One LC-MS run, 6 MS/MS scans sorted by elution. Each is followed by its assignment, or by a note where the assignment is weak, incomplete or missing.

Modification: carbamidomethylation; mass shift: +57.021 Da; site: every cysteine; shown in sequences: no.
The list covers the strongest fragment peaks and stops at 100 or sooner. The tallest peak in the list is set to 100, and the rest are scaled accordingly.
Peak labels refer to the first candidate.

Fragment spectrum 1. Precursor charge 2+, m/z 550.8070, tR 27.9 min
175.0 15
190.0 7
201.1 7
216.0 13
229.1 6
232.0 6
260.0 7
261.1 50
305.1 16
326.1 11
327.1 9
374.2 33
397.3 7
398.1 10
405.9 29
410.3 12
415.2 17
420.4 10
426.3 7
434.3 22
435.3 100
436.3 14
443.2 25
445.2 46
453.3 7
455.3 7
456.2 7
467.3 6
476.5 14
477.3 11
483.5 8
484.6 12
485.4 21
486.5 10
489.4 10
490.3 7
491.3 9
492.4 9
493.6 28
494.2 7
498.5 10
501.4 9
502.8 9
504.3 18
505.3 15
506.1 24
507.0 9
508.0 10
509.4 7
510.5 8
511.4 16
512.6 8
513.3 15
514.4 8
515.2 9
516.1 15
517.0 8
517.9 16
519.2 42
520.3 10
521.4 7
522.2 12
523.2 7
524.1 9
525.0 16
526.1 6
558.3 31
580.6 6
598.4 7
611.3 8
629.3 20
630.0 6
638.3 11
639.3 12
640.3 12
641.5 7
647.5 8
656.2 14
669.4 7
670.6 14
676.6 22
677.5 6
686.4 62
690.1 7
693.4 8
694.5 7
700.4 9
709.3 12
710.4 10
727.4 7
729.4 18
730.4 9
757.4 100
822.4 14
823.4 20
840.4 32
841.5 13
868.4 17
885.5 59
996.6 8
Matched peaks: y3 +GGK at 261.1; y4 +I at 374.2; y5 +A at 445.2; y6 +I at 558.3; y7 +Q at 686.4; y8 +A at 757.4; y9 +Q at 885.5; y9++ at 443.2; b2 +NT at 216.0; b4 +QA at 415.2; b6 +QI at 656.2; b7 +A at 727.4; b8 +I at 840.4; y7-NH3 at 669.4; y9-NH3 at 868.4; b3-H2O at 326.1; b4-NH3 at 398.1; b6-H2O at 638.3; b6-NH3 at 639.3; b7-H2O at 709.3; b8-H2O at 822.4; b8-NH3 at 823.4; b8 isotope at 841.5
Call: NTQAQIAIGGK
Reliability: confident
Intensity explained: 39%

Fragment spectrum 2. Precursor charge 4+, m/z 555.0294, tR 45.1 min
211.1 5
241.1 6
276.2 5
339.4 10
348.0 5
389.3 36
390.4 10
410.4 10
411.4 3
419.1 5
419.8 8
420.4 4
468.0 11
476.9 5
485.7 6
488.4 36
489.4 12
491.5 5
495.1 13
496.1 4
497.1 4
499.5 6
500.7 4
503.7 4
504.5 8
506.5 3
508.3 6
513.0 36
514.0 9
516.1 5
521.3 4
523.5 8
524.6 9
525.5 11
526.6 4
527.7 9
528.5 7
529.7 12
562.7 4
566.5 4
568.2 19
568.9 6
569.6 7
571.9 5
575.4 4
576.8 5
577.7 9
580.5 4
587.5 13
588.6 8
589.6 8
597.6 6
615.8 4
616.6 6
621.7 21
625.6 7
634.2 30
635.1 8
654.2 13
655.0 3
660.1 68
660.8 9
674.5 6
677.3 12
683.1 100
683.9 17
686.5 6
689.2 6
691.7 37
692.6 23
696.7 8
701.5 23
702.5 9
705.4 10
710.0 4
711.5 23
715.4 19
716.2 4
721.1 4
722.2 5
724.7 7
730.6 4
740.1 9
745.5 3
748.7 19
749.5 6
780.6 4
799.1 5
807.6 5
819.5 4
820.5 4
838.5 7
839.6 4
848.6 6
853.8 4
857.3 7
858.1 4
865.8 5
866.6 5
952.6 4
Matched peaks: y2 +TR at 276.2; y3 +I at 389.3; y4 +V at 488.4; y5 +V at 587.5; y6 +N at 701.5; y7 +H at 838.5; y8++ +W at 513.0; y10++ +NQ at 634.2; y11++ +D at 691.7; y12++ +N at 748.7; y15+++ +RPL at 621.7; y17+++ +SD[Dehydrated] at 683.1; b7-NH3 at 705.4; b10-H2O++ at 524.6; y3 isotope at 390.4; y4 isotope at 489.4; y6 isotope at 702.5; y7 isotope at 839.6
Call: GNSD[Dehydrated]RPLNDNQWHNVVITR
Reliability: tentative
Lower-ranked matches: GNS[Dehydrated]DRPLNDNQWHNVVITR (doubtful)
The peaks do not settle the modification site.

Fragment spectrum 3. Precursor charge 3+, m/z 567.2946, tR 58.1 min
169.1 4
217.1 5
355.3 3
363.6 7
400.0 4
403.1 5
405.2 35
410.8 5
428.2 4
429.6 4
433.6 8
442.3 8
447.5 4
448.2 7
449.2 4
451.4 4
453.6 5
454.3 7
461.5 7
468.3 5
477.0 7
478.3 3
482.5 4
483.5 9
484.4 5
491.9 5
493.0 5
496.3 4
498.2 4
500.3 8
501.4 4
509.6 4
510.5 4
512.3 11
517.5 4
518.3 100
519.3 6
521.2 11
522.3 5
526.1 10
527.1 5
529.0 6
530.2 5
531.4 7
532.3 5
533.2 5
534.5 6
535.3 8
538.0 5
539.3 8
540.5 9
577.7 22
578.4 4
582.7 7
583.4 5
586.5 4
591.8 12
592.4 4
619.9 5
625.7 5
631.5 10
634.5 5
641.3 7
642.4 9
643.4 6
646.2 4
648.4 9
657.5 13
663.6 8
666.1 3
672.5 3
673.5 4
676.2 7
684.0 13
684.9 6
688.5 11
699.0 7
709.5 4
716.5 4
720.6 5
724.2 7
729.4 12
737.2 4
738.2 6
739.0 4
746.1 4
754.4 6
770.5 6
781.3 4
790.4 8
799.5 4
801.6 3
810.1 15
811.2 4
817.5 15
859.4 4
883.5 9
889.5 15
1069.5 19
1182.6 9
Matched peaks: y3 +TER at 405.2; y4 +I at 518.3; y5 +I at 631.5; y6 +G at 688.5; y7 +T[Formyl] at 817.5; y12++ at 729.4; b5 at 641.3; b6 +I at 754.4; b7 +E at 883.5; b7++ at 442.3; b9 +T[Formyl]G at 1069.5; b9++ at 535.3; b10 +I at 1182.6; b10++ at 591.8; b11++ +I at 648.4; y4-H2O at 500.3; y4 isotope at 519.3
Call: LEFHNIET[Formyl]GIITER
Reliability: fairly confident
Intensity explained: 36%

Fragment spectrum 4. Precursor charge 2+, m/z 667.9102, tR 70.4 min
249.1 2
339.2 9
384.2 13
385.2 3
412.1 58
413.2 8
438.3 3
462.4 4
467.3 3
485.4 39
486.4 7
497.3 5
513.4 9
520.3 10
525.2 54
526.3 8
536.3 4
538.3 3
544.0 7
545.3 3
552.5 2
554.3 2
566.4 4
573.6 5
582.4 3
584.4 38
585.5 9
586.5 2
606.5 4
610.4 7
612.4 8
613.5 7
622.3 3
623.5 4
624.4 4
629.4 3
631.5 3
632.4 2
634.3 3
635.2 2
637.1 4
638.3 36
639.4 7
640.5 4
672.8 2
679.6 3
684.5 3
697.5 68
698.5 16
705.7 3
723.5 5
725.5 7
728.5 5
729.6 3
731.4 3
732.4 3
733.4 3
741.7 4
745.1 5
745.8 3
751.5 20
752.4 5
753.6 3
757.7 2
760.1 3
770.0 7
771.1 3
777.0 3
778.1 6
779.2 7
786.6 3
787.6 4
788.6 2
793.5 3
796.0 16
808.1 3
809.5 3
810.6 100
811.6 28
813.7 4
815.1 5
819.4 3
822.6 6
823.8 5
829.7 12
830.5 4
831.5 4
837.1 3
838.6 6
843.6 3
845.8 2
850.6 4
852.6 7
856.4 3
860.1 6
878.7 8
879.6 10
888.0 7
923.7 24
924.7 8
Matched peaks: y4 at 485.4; y5 +V at 584.4; y6 +I at 697.5; y7 +I at 810.6; y8 +I at 923.7; b2 +[Formyl]-GY at 249.1; b3 +Y at 412.1; b4 +I at 525.2; b5 +I at 638.3; b6 +I at 751.5; b7 +V at 850.6; y4-H2O at 467.3; y7-NH3 at 793.5; b6-H2O at 733.4; a3 at 384.2; a4 at 497.3; b3 isotope at 413.2; y4 isotope at 486.4; b4 isotope at 526.3; y5 isotope at 585.5; b5 isotope at 639.4; y6 isotope at 698.5; b6 isotope at 752.4; y7 isotope at 811.6; y8 isotope at 924.7
Call: [Formyl]-GYYIIIVPLKK
Reliability: fairly confident
Intensity explained: 62%

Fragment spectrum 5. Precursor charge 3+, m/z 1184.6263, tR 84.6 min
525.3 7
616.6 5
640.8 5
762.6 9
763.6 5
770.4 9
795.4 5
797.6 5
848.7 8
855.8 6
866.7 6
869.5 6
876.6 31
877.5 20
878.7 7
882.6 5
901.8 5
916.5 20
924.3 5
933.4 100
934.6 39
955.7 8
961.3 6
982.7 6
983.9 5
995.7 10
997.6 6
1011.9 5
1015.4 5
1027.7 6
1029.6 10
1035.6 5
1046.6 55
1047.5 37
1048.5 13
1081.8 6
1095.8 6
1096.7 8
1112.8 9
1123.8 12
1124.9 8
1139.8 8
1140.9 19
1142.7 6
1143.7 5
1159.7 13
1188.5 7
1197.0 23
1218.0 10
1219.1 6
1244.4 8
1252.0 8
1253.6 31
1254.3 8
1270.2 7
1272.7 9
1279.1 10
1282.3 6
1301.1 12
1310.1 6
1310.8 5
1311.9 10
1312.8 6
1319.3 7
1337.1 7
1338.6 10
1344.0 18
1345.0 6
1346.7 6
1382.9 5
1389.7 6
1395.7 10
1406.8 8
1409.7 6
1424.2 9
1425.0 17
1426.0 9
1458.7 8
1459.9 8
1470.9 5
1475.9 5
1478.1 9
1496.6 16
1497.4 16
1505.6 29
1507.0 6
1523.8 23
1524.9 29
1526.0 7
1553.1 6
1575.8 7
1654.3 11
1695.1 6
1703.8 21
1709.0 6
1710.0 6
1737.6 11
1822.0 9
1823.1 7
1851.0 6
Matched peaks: y6 at 762.6; y7 +N at 876.6; y8 +G at 933.4; y9 +I at 1046.6; y10 +I at 1159.7; y11 +L at 1272.7; y13 +DA at 1458.7; y19++ at 1015.4; y24++ at 1279.1; y28++ at 1505.6; b9 at 866.7; b10 +E at 995.7; b11 +Q at 1123.8; b13 +GM at 1311.9; b14 +I at 1425.0; b17++ +VGQ[Deamidated] at 855.8; b19++ +LS at 955.7; b23++ at 1140.9; b25++ +LI at 1253.6; b29++ at 1475.9; b32++ +NNQ at 1654.3; b33++ +V at 1703.8; y8-NH3 at 916.5; y9-NH3 at 1029.6; y10-NH3 at 1142.7; y28-H2O++ at 1496.6; b6-H2O at 525.3; b9-H2O at 848.7; b14-H2O at 1406.8; y12 or y25++ at 1344.0; b15 or b30-H2O++ at 1523.8; y6 isotope at 763.6; y7 isotope at 877.5; y8 isotope at 934.6; y9 isotope at 1047.5; b11 isotope at 1124.9; b13 isotope at 1312.8; b14 isotope at 1426.0; y13 isotope at 1459.9
Call: LAETGAPLLEQGMIVGQ[Deamidated]LSLADALIIGNCNNQVK
Reliability: fairly confident
Lower-ranked matches: LAETGAPLLEQ[Deamidated]GMIVGQLSLADALIIGNCNNQVK (doubtful)
The peaks do not settle the modification site.
Intensity explained: 59%

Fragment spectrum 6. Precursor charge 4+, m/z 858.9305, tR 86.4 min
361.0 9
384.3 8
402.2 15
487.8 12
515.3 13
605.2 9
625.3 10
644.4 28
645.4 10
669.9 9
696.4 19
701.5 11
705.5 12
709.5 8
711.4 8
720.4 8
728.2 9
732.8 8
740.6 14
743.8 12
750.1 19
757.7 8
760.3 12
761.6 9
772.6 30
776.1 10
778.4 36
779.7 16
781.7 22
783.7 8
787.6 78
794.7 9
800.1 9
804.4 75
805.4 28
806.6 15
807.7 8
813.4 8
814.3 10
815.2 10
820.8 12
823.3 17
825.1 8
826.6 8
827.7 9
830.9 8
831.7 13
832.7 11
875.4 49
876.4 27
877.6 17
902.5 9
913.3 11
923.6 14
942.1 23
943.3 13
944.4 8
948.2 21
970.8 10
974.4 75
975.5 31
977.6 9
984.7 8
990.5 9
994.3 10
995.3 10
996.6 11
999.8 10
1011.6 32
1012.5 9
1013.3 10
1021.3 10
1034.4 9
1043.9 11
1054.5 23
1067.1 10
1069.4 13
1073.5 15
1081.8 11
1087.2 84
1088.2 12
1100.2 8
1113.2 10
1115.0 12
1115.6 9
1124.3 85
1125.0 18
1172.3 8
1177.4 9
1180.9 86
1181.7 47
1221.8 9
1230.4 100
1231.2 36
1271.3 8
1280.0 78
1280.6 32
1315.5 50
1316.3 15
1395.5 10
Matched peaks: y3 +QVR at 402.2; y4 +I at 515.3; y5 +E at 644.4; y6 +C at 804.4; y7 +A at 875.4; y8 +V at 974.4; y9 +V at 1073.5; y13++ at 776.1; y19++ at 1177.4; b12++ at 605.2; b14++ +EA at 705.5; b17++ +FYY at 942.1; b19++ +IH at 1067.1; b20++ +N at 1124.3; b21++ +L at 1180.9; b21+++ at 787.6; b22++ +V at 1230.4; b23++ +V at 1280.0; b24++ +A at 1315.5; b25++ +C at 1395.5; b29+++ at 1087.2; y5 isotope at 645.4; y6 isotope at 805.4; y8 isotope at 975.5
Call: N[Deamidated]HGLVSVGESVEEAFYYIHNLVVACEIQVR
Reliability: fairly confident
Intensity explained: 49%

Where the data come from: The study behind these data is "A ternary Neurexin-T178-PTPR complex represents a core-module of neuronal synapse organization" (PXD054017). Species listed for the study: Mus musculus and Rattus norvegicus. Recorded for this sample: material: brain membrane fraction; treatment: affinity purification with anti-NRX1-3; method: Orbitrap Elite, CID top10. The peptides come from proteins digested with trypsin. The fragments were produced by CID. Expect fragment mass errors of up to 0.5 m/z.